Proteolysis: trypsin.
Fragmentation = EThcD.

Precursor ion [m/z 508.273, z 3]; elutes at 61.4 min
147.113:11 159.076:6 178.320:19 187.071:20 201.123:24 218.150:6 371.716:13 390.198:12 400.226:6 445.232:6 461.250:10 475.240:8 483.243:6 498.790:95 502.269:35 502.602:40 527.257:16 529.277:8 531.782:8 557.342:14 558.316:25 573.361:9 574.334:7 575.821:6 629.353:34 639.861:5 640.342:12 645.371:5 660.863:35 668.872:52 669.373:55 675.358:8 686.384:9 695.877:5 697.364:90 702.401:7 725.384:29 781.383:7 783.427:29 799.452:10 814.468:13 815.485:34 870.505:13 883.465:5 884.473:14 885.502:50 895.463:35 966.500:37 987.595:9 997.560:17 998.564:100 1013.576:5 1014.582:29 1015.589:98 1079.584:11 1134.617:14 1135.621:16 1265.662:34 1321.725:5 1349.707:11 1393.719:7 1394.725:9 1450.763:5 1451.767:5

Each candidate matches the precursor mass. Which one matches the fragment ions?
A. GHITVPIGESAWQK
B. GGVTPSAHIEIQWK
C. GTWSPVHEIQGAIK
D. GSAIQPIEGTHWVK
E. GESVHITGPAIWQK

Chosen: E (GESVHITGPAIWQK).

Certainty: 0.99
Annotated peaks:
* 147.113 = y1
* 159.076 = a2
* 187.071 = b2
* 371.716 = y6++
* 390.198 = c4
* 400.226 = y7++
* 445.232 = z3
* 461.250 = y3
* 475.240 = b10++
* 502.269 = p-H2O+++
* 502.602 = p-H2O+++ M+1
* 527.257 = c5
* 531.782 = b11++
* 558.316 = z4
* 574.334 = y4
* 575.821 = y10++
* 629.353 = z5
* 640.342 = c6
* 645.371 = y5
* 660.863 = z12++
* 668.872 = y12++
* 669.373 = y12++ M+1
* 697.364 = c13++
* 725.384 = z13++
* 781.383 = b8
* 783.427 = z7
* 799.452 = y7
* 883.465 = y8-NH3
* 884.473 = z8
* 895.463 = c9
* 966.500 = c10
* 997.560 = z9
* 998.564 = z9+H
* 1013.576 = y9
* 1079.584 = c11
* 1134.617 = z10
* 1135.621 = z10+H
* 1265.662 = c12
* 1321.725 = z12+H
* 1393.719 = c13
* 1394.725 = c13 M+1
* 1450.763 = z13+H
* 1451.767 = z13+H M+1